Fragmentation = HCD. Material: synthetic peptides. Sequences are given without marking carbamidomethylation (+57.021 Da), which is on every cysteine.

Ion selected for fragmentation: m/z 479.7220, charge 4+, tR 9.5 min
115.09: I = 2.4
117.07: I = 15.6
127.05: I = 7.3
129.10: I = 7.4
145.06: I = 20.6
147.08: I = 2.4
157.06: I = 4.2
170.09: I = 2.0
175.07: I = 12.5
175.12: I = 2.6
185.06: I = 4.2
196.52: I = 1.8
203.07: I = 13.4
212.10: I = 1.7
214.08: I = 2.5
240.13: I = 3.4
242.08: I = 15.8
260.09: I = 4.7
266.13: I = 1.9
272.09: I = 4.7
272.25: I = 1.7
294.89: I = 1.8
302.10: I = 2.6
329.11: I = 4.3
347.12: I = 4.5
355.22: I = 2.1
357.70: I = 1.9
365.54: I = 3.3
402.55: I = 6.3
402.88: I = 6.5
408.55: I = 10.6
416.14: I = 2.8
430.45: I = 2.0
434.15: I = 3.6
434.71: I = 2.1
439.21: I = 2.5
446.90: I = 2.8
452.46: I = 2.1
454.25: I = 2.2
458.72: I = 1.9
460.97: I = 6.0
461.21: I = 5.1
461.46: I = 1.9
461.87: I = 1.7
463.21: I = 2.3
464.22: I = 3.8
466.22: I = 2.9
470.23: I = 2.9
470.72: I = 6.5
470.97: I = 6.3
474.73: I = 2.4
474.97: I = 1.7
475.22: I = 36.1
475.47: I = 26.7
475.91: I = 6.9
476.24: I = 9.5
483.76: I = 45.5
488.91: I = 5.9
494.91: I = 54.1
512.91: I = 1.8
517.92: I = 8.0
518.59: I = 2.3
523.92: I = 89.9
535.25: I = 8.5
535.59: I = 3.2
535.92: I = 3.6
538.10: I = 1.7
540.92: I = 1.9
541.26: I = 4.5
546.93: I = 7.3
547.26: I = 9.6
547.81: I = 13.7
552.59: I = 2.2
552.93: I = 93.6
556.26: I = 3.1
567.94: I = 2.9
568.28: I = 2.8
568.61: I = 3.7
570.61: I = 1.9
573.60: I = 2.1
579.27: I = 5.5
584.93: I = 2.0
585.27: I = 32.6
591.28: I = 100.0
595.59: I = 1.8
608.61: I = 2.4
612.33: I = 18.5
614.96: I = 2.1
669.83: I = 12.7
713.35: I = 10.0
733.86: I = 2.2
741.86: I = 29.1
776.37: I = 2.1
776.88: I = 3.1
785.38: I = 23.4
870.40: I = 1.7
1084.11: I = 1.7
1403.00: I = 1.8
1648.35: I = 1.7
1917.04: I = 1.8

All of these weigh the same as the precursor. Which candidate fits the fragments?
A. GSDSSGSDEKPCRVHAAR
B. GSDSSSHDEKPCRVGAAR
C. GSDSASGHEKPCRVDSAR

A fits best.

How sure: 0.99
Peak labels: 117.07 = a_2+, 127.05 = b_2-H2O+, 145.06 = b_2+, 147.08 = SS-CO internal, 157.06 = SS-H2O internal, 175.07 = SS internal, 175.12 = y_1+, 185.06 = SD-H2O internal, 203.07 = SD internal, 242.08 = b_3-H2O+, 260.09 = b_3+, 329.11 = b_4-H2O+, 347.12 = b_4+, 355.22 = y_6++, 365.54 = y_9+++, 408.55 = y_10+++, 416.14 = b_5-H2O+, 434.15 = b_5+, 446.90 = y_11+++, 454.25 = y_4+, 475.22 = precursor-H2O++++, 475.47 = precursor-NH3++++, 475.91 = y_12+++, 476.24 = y_12+++ iso1, 483.76 = y_8++, 494.91 = y_13+++, 523.92 = y_14+++, 547.81 = y_9++, 552.93 = y_15+++, 591.28 = y_16+++, 612.33 = y_10++, 669.83 = y_11++, 713.35 = y_12++, 741.86 = y_13++, 776.37 = y_14-H2O++, 785.38 = y_14++